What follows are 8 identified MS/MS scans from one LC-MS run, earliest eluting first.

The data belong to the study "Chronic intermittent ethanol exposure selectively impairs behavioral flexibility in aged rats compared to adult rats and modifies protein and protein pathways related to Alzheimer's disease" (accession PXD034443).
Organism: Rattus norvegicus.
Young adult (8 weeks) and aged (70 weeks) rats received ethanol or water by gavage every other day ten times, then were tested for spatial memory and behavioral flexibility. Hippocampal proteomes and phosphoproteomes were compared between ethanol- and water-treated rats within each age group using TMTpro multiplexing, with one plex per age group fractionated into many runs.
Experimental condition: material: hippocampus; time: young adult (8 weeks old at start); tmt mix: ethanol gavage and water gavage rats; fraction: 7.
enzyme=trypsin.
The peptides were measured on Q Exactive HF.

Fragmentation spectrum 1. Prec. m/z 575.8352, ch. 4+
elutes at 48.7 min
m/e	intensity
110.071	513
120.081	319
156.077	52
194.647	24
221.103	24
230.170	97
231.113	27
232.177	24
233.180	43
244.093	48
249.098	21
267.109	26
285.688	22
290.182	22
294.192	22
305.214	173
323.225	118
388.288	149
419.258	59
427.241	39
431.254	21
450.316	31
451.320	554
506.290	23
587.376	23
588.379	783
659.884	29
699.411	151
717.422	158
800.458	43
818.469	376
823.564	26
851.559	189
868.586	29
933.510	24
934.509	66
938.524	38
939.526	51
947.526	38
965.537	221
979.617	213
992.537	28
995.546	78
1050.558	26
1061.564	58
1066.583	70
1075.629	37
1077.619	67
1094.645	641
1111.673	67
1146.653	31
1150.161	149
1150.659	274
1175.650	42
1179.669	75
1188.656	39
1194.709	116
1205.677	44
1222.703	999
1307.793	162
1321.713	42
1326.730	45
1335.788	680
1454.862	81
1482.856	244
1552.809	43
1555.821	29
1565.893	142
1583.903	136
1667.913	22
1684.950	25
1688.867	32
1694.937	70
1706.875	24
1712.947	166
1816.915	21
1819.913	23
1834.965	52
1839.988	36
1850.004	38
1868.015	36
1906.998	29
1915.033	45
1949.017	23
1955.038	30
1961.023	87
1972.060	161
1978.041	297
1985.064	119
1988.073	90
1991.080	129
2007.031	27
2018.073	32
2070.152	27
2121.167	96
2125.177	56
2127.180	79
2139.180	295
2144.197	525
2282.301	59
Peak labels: 451.320: y1 +K[TMTpro], 588.379: y2 +H, 717.422: y3 +E, 818.469: y4 +T, 965.537: y5 +F, 1321.713: y8 +DQL, 419.258: b1 +[TMTpro]-N, 851.559: b2 +K[TMTpro], 979.617: b3 +Q, 1094.645: b4 +D, 1222.703: b5 +Q, 1335.788: b6 +L, 1482.856: b7 +F, 1583.903: b8 +T, 1712.947: b9 +E, 1850.004: b10 +H, 699.411: y3-H2O, 800.458: y4-H2O, 947.526: y5-H2O, 1077.619: b4-NH3, 1205.677: b5-NH3, 659.884: b6-NH3^2, 1565.893: b8-H2O, 1694.937: b9-H2O, 823.564: a2, 1194.709: a5, 1307.793: a6, 1454.862: a7, 1684.950: a9, 1150.659: parent^2, 244.093: QD internal, 249.098: EH-H2O internal, 267.109: EH internal, 110.071: imm. H, 120.081: imm. F, 305.214: tag ion
Matches:
1. [TMTpro]-NK[TMTpro]QDQLFTEHK[TMTpro] (prob. 99%)
Share of listed intensity explained: 65%
Backbone bonds with an ion: 10 of 10
Measured neutral mass: 2299.312 Da

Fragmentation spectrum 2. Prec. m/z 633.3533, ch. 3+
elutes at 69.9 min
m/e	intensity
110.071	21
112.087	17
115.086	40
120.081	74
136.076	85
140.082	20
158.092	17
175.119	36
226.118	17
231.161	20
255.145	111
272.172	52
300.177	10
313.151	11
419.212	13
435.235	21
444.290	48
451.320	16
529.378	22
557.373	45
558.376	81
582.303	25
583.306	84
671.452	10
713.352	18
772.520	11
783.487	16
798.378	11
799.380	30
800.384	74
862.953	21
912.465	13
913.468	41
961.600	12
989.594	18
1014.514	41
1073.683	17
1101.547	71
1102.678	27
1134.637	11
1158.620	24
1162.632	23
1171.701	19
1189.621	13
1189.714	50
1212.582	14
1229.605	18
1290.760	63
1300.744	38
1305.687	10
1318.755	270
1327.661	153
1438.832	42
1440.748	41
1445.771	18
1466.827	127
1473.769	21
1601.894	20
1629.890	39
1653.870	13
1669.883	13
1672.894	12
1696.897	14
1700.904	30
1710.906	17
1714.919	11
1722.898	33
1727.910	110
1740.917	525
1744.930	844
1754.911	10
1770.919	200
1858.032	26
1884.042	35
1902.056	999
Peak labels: 175.119: y1 +R, 272.172: y2 +P, 435.235: y3 +Y, 582.303: y4 +F, 798.378: y6 +SE, 231.161: b1^2 +[TMTpro]-R, 671.452: b3 +IP, 158.092: y1-NH3, 255.145: y2-NH3, 557.373: b2-NH3, 112.087: imm. R-NH3, 120.081: imm. F, 136.076: imm. Y
Matches:
1. [TMTpro]-RIPQSTLSEFYPR (prob. 90%)
Share of listed intensity explained: 10%
Backbone bonds with an ion: 7 of 12
Measured neutral mass: 1897.038 Da

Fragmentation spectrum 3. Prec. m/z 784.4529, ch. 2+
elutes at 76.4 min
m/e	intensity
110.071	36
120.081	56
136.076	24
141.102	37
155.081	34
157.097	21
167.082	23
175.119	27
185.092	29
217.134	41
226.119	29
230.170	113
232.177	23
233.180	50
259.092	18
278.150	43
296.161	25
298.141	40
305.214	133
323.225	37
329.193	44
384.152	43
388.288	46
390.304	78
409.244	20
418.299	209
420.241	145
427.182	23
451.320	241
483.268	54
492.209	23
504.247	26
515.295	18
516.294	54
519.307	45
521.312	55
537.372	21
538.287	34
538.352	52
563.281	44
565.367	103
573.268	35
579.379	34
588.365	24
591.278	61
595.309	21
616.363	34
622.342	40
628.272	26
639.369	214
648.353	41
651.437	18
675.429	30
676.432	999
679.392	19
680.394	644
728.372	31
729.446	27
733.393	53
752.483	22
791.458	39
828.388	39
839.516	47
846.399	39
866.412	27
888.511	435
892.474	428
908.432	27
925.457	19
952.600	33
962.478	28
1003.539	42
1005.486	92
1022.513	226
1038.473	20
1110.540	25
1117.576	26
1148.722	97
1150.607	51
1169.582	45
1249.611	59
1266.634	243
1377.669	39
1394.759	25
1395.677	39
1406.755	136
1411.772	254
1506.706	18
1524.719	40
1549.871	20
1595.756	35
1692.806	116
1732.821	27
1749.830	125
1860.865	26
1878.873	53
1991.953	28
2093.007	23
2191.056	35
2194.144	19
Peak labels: 451.320: y1 +K[TMTpro], 579.379: y2 +Q, 676.432: y3 +P, 791.458: y4 +D, 888.511: y5 +P, 1003.539: y6 +D, 1150.607: y7 +F, 418.299: b1 +[TMTpro]-L, 565.367: b2 +F, 680.394: b3 +D, 892.474: b5 +PD, 1117.576: b7 +PQ, 390.304: a1, 537.372: a2, 226.119: PQ internal, 120.081: imm. F, 305.214: tag ion
Matches:
1. [TMTpro]-LFDPDPQK[TMTpro] (prob. 99%)
Share of listed intensity explained: 46%
Backbone bonds with an ion: 7 of 7
Measured neutral mass: 1566.891 Da
Another precursor seems to contribute: [TMTpro]-DPVLSTISK[TMTpro] (2+, m/z 784.48): 538.352: y2, 616.363: b3, 651.437: y3, 729.446: b4, 752.483: y4, 839.516: y5, 952.600: y6, 1148.722: y8

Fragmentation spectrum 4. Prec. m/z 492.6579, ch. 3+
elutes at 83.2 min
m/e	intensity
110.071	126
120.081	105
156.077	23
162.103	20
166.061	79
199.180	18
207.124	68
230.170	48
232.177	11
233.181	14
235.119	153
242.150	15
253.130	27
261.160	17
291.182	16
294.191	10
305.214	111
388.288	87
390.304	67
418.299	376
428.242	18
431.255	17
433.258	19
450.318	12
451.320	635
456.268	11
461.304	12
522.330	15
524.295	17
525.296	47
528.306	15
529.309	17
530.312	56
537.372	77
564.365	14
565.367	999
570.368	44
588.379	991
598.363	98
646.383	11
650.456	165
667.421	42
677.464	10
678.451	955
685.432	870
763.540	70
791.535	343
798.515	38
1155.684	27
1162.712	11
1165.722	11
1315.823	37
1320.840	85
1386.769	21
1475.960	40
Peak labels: 451.320: y1 +K[TMTpro], 588.379: y2 +H, 685.432: y3 +P, 798.515: y4 +L, 418.299: b1 +[TMTpro]-L, 565.367: b2 +F, 678.451: b3 +L, 791.535: b4 +L, 570.368: y2-H2O, 667.421: y3-H2O, 390.304: a1, 537.372: a2, 650.456: a3, 763.540: a4, 1475.960: parent, 207.124: PH-CO internal, 235.119: PH internal, 261.160: FL internal, 110.071: imm. H, 120.081: imm. F, 305.214: tag ion
Matches:
1. [TMTpro]-LFLLPHK[TMTpro] (prob. 99%)
Share of listed intensity explained: 87%
Backbone bonds with an ion: 6 of 6
Measured neutral mass: 1474.952 Da

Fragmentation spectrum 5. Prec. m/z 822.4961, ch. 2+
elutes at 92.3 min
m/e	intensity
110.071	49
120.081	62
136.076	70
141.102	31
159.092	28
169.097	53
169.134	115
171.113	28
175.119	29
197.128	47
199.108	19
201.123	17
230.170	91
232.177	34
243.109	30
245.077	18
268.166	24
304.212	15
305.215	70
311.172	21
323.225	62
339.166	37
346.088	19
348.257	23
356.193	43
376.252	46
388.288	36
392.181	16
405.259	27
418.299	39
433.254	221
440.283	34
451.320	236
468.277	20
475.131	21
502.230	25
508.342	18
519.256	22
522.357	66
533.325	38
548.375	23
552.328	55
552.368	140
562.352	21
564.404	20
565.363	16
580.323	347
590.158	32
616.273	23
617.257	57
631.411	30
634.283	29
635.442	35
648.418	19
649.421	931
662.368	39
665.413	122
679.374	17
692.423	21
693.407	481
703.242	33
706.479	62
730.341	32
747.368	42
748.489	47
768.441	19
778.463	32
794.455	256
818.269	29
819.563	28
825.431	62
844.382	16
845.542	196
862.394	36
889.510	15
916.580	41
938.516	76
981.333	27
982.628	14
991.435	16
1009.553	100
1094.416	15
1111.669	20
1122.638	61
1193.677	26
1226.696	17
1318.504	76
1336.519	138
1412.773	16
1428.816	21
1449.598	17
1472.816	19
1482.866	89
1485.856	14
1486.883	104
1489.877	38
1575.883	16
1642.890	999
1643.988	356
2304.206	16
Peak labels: 451.320: y1 +K[TMTpro], 522.357: y2 +A, 635.442: y3 +I, 706.479: y4 +A, 819.563: y5 +I, 982.628: y6 +Y, 1111.669: y7 +E, 1226.696: y8 +D, 418.299: b1 +[TMTpro]-L, 533.325: b2 +D, 662.368: b3 +E, 825.431: b4 +Y, 938.516: b5 +I, 1009.553: b6 +A, 1122.638: b7 +I, 1193.677: b8 +A, 1643.988: parent, 136.076: imm. Y, 305.215: tag ion
Matches:
1. [TMTpro]-LDEYIAIAK[TMTpro] (prob. 90%)
Share of listed intensity explained: 19%
Backbone bonds with an ion: 8 of 8
Measured neutral mass: 1642.978 Da

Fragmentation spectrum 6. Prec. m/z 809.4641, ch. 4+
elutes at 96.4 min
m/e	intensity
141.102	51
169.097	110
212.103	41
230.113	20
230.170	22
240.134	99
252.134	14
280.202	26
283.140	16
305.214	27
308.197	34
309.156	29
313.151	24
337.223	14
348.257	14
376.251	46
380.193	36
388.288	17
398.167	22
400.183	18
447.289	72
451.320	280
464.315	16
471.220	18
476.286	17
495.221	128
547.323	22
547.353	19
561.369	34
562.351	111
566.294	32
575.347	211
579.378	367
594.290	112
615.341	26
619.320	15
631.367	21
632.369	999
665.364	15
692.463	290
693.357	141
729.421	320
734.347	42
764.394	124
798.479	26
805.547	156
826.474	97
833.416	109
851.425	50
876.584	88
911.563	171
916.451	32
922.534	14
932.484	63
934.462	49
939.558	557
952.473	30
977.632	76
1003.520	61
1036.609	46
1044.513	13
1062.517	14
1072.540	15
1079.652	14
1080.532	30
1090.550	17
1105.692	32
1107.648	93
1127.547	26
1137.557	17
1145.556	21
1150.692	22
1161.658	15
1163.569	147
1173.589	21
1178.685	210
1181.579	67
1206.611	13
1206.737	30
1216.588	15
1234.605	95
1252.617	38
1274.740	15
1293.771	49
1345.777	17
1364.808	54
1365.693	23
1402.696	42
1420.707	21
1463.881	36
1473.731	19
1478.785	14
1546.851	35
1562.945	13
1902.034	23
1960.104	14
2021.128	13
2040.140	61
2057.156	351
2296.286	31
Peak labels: 451.320: y1 +K[TMTpro], 579.378: y2 +Q, 692.463: y3 +L, 805.547: y4 +L, 876.584: y5 +A, 977.632: y6 +T, 1105.692: y7 +Q, 1206.737: y8 +T, 1293.771: y9 +S, 1364.808: y10 +A, 1463.881: y11 +V, 1562.945: y12 +V, 1960.104: y16, 2057.156: y17 +P, 2296.286: y20 +PAA, 376.251: b1 +[TMTpro]-A, 447.289: b2 +A, 575.347: b3 +Q, 632.369: b4 +G, 729.421: b5 +P, 826.474: b6 +P, 939.558: b7 +L, 1036.609: b8 +P, 1107.648: b9 +A, 1178.685: b10 +A, 561.369: y2-H2O, 562.351: y2-NH3, 2040.140: y17-NH3, 615.341: b4-NH3, 922.534: b7-NH3, 1161.658: b10-NH3, 348.257: a1, 547.353: a3, 798.479: a6, 911.563: a7, 1079.652: a9, 1150.692: a10, 141.102: PA-CO internal, 169.097: PA internal, 212.103: PN internal, 230.113: TQ internal, 240.134: PAA internal, 252.134: GPP internal, 283.140: QGP internal, 308.197: PPL internal, 309.156: PPN internal, 380.193: QGPP internal, 398.167: PNAD internal, 400.183: NADV internal, 476.286: PPLPA internal, 495.221: PPNAD internal, 547.323: PPLPAA internal, 594.290: PPNADV internal, 305.214: tag ion
Matches:
1. [TMTpro]-AAQGPPLPAAPPNADVVASTQTALLQK[TMTpro] (prob. 99%)
Share of listed intensity explained: 78%
Backbone bonds with an ion: 23 of 26
Measured neutral mass: 3233.827 Da

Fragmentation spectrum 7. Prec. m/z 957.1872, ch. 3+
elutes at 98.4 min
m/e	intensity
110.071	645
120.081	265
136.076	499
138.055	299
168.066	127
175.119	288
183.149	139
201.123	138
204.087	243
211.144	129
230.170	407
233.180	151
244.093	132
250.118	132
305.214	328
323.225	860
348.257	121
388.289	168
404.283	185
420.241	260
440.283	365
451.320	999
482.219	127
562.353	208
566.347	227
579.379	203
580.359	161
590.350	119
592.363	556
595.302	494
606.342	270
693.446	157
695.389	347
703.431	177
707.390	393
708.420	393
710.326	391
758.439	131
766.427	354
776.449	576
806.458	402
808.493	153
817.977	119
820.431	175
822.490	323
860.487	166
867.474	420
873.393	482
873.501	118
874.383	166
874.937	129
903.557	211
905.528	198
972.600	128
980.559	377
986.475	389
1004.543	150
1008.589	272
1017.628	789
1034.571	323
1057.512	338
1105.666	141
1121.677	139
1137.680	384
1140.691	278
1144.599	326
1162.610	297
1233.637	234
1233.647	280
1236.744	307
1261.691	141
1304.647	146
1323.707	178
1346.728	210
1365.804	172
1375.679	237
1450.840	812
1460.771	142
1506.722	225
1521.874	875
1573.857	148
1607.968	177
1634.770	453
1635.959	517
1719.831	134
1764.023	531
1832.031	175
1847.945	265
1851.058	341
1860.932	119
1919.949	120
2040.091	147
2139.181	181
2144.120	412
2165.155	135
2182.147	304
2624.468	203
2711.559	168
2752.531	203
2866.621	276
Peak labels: 451.320: y1 +K[TMTpro], 566.347: y2 +D, 695.389: y3 +E, 766.427: y4 +A, 867.474: y5 +T, 980.559: y6 +L, 592.363: b3 +[TMTpro]-SSL, 776.449: b5 +PS, 873.501: b6 +P, 1004.543: b7 +M, 1162.610: b9 +SA, 1233.647: b10 +A, 1346.728: b11 +L, 758.439: b5-H2O, 1144.599: b9-H2O, 305.214: tag ion
Matches:
1. [TMTpro]-SSLPSPMSAALSSQQLLTAEDK[TMTpro] (prob. 99%)
Share of listed intensity explained: 20%
Backbone bonds with an ion: 13 of 21
Measured neutral mass: 2868.540 Da

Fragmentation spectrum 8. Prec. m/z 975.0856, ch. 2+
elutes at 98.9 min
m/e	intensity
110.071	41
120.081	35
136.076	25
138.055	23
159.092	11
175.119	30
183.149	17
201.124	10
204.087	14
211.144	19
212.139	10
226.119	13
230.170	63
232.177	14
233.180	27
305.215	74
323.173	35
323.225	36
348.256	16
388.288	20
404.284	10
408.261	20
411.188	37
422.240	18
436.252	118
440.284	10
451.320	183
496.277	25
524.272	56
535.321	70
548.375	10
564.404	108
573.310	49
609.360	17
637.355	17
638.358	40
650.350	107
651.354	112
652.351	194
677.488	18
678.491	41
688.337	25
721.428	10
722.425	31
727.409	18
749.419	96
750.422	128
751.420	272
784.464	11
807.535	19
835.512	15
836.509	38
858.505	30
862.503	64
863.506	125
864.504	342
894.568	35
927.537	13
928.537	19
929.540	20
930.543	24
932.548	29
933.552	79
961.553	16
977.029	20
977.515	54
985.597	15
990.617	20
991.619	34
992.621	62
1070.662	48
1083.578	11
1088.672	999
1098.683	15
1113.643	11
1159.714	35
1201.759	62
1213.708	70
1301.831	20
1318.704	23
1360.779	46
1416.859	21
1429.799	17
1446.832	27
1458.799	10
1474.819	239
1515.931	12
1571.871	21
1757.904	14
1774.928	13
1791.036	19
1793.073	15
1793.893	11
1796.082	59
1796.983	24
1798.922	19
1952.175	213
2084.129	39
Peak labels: 451.320: y1 +K[TMTpro], 564.404: y2 +L, 677.488: y3 +I, 990.617: y6 +PSE, 436.252: b1 +[TMTpro]-M, 535.321: b2 +V, 650.350: b3 +D, 749.419: b4 +V, 862.503: b5 +I, 408.261: a1, 721.428: a4, 305.215: tag ion
Matches:
1. [TMTpro]-MVDVIPPSEILK[TMTpro] (prob. 99%)
Share of listed intensity explained: 16%
Backbone bonds with an ion: 9 of 11
Measured neutral mass: 1948.157 Da